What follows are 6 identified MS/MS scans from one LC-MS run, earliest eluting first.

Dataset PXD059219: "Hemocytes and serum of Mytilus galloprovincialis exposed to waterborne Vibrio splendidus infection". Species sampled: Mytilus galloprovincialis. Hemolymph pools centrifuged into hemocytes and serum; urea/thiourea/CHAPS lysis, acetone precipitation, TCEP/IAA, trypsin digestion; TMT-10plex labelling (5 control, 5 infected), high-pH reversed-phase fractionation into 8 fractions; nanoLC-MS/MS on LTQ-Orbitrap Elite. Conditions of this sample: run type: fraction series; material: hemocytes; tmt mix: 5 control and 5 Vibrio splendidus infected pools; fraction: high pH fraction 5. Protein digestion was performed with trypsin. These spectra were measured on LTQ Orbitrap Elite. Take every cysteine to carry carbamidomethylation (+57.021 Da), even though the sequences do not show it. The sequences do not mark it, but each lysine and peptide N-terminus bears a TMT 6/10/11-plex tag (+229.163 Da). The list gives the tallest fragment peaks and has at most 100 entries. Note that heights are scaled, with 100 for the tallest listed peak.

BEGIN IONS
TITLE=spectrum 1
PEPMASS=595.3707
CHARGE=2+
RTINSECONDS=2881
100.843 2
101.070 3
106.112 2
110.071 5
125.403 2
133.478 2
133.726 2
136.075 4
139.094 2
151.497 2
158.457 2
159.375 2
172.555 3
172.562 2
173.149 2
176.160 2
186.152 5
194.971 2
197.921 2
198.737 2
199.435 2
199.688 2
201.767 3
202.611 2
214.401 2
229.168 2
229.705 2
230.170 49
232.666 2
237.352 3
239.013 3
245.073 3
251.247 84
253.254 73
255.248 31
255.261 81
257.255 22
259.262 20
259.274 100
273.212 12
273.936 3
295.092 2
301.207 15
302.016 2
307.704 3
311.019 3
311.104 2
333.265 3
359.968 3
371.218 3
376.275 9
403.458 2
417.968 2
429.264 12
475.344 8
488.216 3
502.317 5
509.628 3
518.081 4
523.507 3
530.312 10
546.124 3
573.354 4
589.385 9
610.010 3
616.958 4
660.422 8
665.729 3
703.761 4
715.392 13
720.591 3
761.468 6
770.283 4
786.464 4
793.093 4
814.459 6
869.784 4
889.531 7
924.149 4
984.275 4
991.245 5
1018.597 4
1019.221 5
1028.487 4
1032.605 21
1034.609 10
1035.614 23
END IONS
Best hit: AQTANVK
Match confidence: probable
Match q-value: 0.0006
Measured neutral mass: 1188.727 Da
Peak identities:
* 376.275 = y1
* 475.344 = y2
* 589.385 = y3
* 660.422 = y4
* 761.468 = y5
* 889.531 = y6
* 301.207 = b1
* 429.264 = b2
* 530.312 = b3
* 715.392 = b5
* 814.459 = b6
* 273.212 = a1
* 502.317 = a3
* 786.464 = a6
* 101.070 = Q immonium
* 230.170 = whole tag

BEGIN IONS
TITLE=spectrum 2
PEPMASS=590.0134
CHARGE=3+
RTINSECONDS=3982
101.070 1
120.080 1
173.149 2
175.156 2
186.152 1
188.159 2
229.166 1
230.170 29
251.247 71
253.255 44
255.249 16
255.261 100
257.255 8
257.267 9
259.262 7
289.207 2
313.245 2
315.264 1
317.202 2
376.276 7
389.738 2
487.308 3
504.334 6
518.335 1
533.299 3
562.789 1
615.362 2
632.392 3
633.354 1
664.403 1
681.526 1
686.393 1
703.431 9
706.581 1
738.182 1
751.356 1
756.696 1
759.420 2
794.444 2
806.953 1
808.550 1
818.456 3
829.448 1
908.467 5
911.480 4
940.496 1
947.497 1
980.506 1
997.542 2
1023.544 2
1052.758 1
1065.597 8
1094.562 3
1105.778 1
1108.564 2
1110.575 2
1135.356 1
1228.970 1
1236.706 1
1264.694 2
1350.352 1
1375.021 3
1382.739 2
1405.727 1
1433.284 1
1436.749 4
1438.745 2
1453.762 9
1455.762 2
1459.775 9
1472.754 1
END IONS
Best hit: SKFEDAQQK
Match confidence: probable
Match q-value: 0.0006
Protein's organism: Mytilus galloprovincialis
Measured neutral mass: 1767.018 Da
Peak identities:
* 376.276 = y1
* 504.334 = y2
* 632.392 = y3
* 703.431 = y4
* 818.456 = y5
* 947.497 = y6
* 1094.562 = y7
* 317.202 = b1
* 1065.597 = b5
* 533.299 = b5²⁺
* 1264.694 = b7
* 487.308 = y2-NH3
* 615.362 = y3-NH3
* 289.207 = a1
* 101.070 = Q immonium
* 120.080 = F immonium
* 230.170 = whole tag

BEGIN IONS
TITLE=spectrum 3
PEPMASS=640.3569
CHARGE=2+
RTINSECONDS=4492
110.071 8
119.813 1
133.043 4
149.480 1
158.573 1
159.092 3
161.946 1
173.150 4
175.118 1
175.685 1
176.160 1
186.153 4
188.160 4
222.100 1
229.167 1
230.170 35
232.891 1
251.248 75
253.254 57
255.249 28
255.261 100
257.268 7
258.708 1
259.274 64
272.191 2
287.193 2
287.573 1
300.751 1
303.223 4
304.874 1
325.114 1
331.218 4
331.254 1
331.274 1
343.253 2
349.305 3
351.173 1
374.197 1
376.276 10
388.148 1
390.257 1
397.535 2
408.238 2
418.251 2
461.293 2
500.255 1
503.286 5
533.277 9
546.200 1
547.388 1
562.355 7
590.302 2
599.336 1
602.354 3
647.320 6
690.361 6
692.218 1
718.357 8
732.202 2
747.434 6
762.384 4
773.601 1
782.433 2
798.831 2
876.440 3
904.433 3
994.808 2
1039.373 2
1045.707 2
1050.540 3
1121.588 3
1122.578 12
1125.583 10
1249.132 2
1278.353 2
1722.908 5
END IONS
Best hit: TSDGGAWK
Match confidence: probable
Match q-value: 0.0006
Protein's organism: Mytilus galloprovincialis
Measured neutral mass: 1278.699 Da
Peak identities:
* 376.276 = y1
* 562.355 = y2
* 747.434 = y5
* 331.218 = b1
* 418.251 = b2
* 533.277 = b3
* 590.302 = b4
* 647.320 = b5
* 718.357 = b6
* 904.433 = b7
* 303.223 = a1
* 390.257 = a2
* 690.361 = a6
* 876.440 = a7
* 159.092 = W immonium
* 230.170 = whole tag

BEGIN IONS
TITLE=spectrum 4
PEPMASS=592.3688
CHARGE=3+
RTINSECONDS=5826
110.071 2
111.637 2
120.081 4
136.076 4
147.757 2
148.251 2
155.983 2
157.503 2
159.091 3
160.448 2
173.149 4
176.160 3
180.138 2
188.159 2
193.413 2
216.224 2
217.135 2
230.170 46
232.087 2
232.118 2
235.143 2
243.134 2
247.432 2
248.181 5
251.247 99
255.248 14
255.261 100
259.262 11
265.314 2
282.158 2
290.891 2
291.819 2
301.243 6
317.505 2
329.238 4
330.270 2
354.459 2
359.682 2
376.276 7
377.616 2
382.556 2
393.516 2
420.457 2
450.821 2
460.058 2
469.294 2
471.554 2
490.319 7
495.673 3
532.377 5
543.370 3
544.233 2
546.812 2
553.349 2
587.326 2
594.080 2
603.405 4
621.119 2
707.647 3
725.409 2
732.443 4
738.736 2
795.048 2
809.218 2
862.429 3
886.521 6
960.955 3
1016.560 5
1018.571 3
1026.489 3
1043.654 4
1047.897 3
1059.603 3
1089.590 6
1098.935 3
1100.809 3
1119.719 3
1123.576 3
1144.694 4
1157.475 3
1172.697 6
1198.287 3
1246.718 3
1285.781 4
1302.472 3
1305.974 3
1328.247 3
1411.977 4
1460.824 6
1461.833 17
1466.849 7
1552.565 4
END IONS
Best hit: VKLEDELNK
Match confidence: probable
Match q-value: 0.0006
Protein's organism: Mytilus galloprovincialis
Measured neutral mass: 1774.085 Da
Peak identities:
* 376.276 = y1
* 490.319 = y2
* 603.405 = y3
* 732.443 = y4
* 1089.590 = y7
* 329.238 = b1
* 1043.654 = b5
* 1172.697 = b6
* 1285.781 = b7
* 301.243 = a1
* 1144.694 = a6
* 230.170 = whole tag

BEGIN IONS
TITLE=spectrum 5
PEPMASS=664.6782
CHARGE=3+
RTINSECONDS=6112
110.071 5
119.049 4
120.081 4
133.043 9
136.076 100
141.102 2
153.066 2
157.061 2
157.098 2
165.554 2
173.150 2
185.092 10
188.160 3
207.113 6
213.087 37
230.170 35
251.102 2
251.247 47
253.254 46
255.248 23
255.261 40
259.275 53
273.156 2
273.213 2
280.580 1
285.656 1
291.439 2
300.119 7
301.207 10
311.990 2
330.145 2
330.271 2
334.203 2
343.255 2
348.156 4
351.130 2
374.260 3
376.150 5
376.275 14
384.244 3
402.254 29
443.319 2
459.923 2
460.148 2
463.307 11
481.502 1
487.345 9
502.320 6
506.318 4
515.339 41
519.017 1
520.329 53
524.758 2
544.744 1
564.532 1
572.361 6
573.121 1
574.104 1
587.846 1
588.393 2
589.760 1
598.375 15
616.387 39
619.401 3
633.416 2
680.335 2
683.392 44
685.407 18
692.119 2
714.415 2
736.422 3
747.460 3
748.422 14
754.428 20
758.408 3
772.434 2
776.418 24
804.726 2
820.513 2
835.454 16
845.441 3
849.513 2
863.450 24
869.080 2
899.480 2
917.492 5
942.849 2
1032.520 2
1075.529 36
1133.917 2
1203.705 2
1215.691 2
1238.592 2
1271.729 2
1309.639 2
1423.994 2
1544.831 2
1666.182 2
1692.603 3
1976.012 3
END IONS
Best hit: ATLTCSPDYAYGSK
Match confidence: confident
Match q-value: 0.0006
Protein's organism: Mytilus galloprovincialis
Measured neutral mass: 1991.013 Da
Peak identities:
* 376.275 = y1
* 463.307 = y2
* 520.329 = y3
* 683.392 = y4
* 754.428 = y5
* 917.492 = y6
* 1032.520 = y7
* 301.207 = b1
* 402.254 = b2
* 515.339 = b3
* 616.387 = b4
* 776.418 = b5
* 863.450 = b6
* 1075.529 = b8
* 1238.592 = b9
* 1309.639 = b10
* 502.320 = y3-H2O
* 736.422 = y5-H2O
* 899.480 = y6-H2O
* 384.244 = b2-H2O
* 598.375 = b4-H2O
* 758.408 = b5-H2O
* 845.441 = b6-H2O
* 273.213 = a1
* 374.260 = a2
* 487.345 = a3
* 588.393 = a4
* 748.422 = a5
* 835.454 = a6
* 157.098 = internal-SP-CO
* 185.092 = internal-SP
* 213.087 = internal-PD
* 300.119 = internal-SPD
* 376.150 = internal-PDY
* 460.148 = internal-CSPD
* 133.043 = C(cam) immonium
* 136.076 = Y immonium
* 230.170 = whole tag

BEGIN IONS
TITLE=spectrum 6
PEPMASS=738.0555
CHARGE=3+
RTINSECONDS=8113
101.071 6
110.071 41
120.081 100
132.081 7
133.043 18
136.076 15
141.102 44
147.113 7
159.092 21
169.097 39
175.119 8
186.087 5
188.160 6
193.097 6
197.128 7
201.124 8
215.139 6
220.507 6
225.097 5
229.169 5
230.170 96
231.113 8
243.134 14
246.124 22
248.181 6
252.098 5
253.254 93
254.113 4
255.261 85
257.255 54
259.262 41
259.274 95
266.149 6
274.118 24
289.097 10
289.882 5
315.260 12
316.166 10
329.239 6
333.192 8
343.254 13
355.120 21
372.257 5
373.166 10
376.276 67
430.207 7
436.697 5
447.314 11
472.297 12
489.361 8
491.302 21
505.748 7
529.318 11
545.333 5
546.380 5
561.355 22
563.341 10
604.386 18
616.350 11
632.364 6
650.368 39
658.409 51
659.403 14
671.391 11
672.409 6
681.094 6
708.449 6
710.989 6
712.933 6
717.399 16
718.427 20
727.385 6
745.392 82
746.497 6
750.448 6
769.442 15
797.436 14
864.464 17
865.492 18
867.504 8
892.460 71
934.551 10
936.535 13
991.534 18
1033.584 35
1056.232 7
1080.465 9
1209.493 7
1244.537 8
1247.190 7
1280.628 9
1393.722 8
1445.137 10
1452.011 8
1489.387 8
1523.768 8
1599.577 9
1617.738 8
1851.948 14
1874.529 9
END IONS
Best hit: IEGSEFVCQFQPNAK
Match confidence: confident
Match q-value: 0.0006
Protein's organism: Mytilus galloprovincialis
Measured neutral mass: 2211.145 Da
Peak identities:
* 376.276 = y1
* 447.314 = y2
* 561.355 = y3
* 658.409 = y4
* 343.254 = b1
* 472.297 = b2
* 529.318 = b3
* 616.350 = b4
* 745.392 = b5
* 892.460 = b6
* 991.534 = b7
* 769.442 = y5-NH3
* 727.385 = b5-H2O
* 315.260 = a1
* 717.399 = a5
* 864.464 = a6
* 101.071 = Q immonium
* 120.081 = F immonium
* 133.043 = C(cam) immonium
* 230.170 = whole tag